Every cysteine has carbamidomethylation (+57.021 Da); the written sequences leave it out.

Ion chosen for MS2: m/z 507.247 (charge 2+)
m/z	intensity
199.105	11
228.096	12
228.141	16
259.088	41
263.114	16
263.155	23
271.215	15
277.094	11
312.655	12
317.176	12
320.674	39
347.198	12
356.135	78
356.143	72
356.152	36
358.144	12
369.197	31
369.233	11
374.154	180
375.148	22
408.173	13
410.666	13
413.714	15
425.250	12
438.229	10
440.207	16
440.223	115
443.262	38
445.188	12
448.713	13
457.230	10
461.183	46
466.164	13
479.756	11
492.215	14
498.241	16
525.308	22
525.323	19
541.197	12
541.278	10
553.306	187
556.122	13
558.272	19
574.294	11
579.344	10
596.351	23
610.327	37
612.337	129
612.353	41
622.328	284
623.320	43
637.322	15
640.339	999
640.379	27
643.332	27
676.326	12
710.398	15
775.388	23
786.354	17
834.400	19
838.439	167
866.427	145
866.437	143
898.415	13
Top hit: ARPDLSPEE (0.99)
Explained intensity: 69%; Bond coverage: 6 of 8; Protein: TetR-family transcriptional regulator (CCNA_02161, A0A0H3C9Q1); Location: 161-169; Protein's organism: Caulobacter vibrioides; Cleavage: one end was not made by the enzyme; Order not shown by the fragments: A1-R2, P3-D4
Interpreted peaks:
640.34: b6
622.33: b6-H2O
553.31: b5
374.15: y3
838.44: a8
866.44: b8
440.22: b4
356.14: y3-H2O
461.18: y4
623.32: b6-NH3
259.09: y2-H2O
320.67: b6^2
369.20: b7^2
525.31: a5
786.35: y7
498.24: p-H2O^2
228.14: b2

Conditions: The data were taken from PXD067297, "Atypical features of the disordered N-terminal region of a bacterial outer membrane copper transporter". The sample material stems from Caulobacter vibrioides NA1000. Sample conditions: strain: NA1000; medium: PYE. Digest: trypsin. The experiment used timsTOF Pro as its mass spectrometer.